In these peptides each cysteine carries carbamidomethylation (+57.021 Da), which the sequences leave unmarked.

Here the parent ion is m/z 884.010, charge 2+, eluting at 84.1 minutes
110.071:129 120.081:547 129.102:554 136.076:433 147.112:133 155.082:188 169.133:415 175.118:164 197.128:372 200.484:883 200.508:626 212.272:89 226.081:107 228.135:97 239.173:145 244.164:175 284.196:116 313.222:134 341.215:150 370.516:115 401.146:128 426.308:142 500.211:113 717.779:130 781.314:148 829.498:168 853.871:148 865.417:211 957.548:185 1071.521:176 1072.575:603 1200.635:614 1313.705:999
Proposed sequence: LGIGIIQDQNILSNIR - secure
Modified residues: none; Chemical formula: C77H135N23O24; Calculated monoisotopic mass: 1766.0050 Da; Matched intensity: 35%; Bond coverage: 8 of 15; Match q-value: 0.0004; Species: Apis mellifera; Measured neutral mass: 1766.005 Da
Labelled peaks: 175.118 is y1; 228.135 is GIG internal; 284.196 is b3; 313.222 is a4; 341.215 is b4; 829.498 is y7; 957.548 is y8; 1072.575 is y9; 1200.635 is y10; 1313.705 is y11

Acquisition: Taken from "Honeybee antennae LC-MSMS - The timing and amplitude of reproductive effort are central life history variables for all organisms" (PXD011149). The sample was sourced from Apis mellifera. The sample was digested using trypsin. The data come from Q Exactive.